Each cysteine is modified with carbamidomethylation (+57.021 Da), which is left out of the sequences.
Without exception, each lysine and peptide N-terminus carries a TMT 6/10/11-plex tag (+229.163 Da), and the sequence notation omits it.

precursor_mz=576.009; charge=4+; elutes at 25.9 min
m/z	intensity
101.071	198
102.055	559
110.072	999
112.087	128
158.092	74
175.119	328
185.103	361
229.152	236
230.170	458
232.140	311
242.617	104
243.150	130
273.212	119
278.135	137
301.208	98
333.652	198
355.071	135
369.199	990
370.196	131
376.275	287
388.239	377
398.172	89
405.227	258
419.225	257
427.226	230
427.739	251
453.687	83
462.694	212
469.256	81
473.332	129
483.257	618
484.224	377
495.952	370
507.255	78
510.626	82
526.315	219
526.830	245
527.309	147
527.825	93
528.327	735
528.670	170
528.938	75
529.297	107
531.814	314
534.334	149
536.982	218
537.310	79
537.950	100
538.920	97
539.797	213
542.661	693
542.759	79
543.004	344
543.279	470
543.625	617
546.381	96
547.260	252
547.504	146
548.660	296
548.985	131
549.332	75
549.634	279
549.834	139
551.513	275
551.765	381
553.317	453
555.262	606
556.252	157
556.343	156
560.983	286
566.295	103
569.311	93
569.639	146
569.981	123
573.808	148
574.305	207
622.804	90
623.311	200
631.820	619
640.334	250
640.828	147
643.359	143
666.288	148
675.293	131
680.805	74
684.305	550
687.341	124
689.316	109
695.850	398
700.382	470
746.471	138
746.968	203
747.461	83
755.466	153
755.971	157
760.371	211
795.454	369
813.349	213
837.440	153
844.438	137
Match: ASPASGHQLS[Phospho]DQEEADHGR (very high)
Formula: C87[13C]4H143N29[15N]O38P | Monoisotopic mass: 2300.0022 Da | Matched intensity: 48% | Cleavages seen: 15 of 18 | Protein: Tight junction protein ZO-3 (Tjp3, Q9QXY1) | Species: Mus musculus
Annotation:
101.071  imm Q
102.055  imm E
110.072  imm H
112.087  imm R-NH3
158.092  y1-NH3
175.119  y1
185.103  y3++
230.170  tag ion
232.140  y2
242.617  y4++
273.212  a1
278.135  y5++
301.208  b1
333.652  y6-H2O++
369.199  y3
388.239  b2
398.172  y7-H2O++
419.225  b7++
462.694  y8-NH3++
483.257  b8++
484.224  y4
539.797  b9++
551.513  precursor-H3PO4++++
551.765  precursor-H3PO4++++ iso1
555.262  y5
574.305  b10-H3PO4++
631.820  b11-H3PO4++
643.359  b5
666.288  y6-H2O
680.805  b11++
684.305  y6
695.850  b12-H3PO4++
700.382  b6
760.371  b13-H3PO4++
813.349  y7
837.440  b7

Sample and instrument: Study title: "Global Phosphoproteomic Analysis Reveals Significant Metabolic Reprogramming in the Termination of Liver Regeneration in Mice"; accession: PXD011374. The sample is from Mus musculus. Experimental condition: material: liver; extract: phosphopeptides (IMAC enrichment). Proteins were cut into peptides with trypsin. Precursors were fragmented using HCD; instrument: Q Exactive Plus.